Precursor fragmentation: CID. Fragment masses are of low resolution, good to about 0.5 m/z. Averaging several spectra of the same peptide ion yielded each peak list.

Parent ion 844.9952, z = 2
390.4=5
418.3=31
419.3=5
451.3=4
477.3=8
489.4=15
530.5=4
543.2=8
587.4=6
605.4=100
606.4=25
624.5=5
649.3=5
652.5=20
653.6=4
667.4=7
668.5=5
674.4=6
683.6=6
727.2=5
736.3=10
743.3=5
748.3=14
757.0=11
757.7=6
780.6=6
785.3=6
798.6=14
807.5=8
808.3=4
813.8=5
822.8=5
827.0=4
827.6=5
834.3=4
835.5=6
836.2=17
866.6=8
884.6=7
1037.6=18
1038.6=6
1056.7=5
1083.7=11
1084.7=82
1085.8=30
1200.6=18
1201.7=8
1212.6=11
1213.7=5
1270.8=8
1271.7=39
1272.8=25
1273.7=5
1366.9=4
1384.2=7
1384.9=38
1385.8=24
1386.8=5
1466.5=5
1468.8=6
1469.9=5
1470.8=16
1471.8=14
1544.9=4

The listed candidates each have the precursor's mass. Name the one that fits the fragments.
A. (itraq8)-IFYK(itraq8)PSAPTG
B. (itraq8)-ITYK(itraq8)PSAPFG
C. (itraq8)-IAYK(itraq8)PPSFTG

C, peptide (itraq8)-IAYK(itraq8)PPSFTG. b and y ions matched in the spectrum: 4 for A, 5 for B and 11 for C.

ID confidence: 99%
Peak assignments:
605.4,y6
1037.6,y7 +K(itraq8)
1200.6,y8 +Y
1271.7,y9 +A
418.3,b1 +(itraq8)-I
489.4,b2 +A
652.5,b3 +Y
1084.7,b4 +K(itraq8)
757.0,b8^2
587.4,y6-H2O
798.6,b9-H2O^2
390.4,a1
624.5,a3
1056.7,a4
836.2,precursor-H2O^2
419.3,b1 13C
606.4,y6 13C
653.6,b3 13C
1038.6,y7 13C
1085.8,b4 13C
1201.7,y8 13C
1272.8,y9 13C